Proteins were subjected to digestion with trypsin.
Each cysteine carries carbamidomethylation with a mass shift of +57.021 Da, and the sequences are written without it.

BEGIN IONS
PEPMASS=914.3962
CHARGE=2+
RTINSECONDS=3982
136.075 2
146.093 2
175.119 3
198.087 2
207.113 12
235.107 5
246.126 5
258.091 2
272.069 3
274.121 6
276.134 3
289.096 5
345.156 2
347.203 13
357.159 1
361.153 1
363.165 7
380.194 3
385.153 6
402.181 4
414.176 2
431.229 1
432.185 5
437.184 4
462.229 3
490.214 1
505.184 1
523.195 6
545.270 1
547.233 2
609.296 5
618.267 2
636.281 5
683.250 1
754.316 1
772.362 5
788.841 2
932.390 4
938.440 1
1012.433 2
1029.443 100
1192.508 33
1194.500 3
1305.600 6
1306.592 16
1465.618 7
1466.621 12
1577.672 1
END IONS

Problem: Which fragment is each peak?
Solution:
175.119 → y1 +R
347.203 → y3 +AT
462.229 → y4 +D
609.296 → y5 +F
772.362 → y6 +Y
932.390 → y7 +C
1029.443 → y8 +P
1192.508 → y9 +Y
1305.600 → y10 +L
1465.618 → y11 +C
235.107 → b2 +SF
363.165 → b3 +Q
523.195 → b4 +C
636.281 → b5 +L
345.156 → b3-H2O
505.184 → b4-H2O
618.267 → b5-H2O
207.113 → a2
246.126 → int(CL-CO)
258.091 → int(PC)
274.121 → int(CL)
276.134 → int(FQ)
289.096 → int(QC)
402.181 → int(QCL)
437.184 → int(CLY)
683.250 → int(PCYFD)
136.075 → immonium Y

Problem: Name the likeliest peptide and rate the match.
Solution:
  SFQCLYPCYFDATR, 99%

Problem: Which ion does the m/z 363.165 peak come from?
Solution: The peak at m/z 363.165 is assigned to b3, which represents the first 3 residues (SFQ), charge 1+.

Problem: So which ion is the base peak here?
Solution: The peak at m/z 1029.443 belongs to y8, i.e. the last 8 residues (PCYFDATR), charge 1+.

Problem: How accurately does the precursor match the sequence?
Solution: Using the theoretical m/z of 914.3951, one obtains an error of +1.2 ppm.